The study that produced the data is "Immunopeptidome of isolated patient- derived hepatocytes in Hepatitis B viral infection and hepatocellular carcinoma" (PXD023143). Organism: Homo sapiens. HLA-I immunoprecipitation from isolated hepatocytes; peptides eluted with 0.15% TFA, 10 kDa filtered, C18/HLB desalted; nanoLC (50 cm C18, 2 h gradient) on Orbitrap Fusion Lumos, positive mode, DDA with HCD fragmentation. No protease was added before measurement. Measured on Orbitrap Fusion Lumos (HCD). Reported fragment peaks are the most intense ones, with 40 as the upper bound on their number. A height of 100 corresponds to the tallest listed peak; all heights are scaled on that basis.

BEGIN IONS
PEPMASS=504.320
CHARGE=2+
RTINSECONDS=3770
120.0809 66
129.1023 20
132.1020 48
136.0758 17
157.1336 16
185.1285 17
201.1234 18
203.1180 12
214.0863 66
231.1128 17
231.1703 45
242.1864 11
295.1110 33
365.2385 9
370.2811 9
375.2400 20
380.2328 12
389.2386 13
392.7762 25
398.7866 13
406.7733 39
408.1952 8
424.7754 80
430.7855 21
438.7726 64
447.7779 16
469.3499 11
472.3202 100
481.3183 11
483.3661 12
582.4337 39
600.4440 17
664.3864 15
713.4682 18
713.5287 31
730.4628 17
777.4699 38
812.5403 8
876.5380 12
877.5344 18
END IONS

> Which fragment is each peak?
y1 +L 132.10, y2 +V 231.17, y5 +KKI 600.44, y6 +L 713.53, y7++ +M(ox) 430.79, b2 +FM(ox) 295.11, b3 +L 408.20, b5 +KK 664.39, b6 +I 777.47, b6++ 389.24, b7 +V 876.54, b7++ 438.77, y7-CH4SO++ 398.79, b2-CH4SO 231.11, b6-CH4SO 713.47, b6-H2O++ 380.23, b7-CH4SO 812.54, parent-CH4SO++ 472.32, internal LKK 370.28, internal KKIV 469.35, internal LKKI 483.37, imm. F 120.08

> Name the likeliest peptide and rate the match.
FM(ox)LKKIVL
Reliability: very high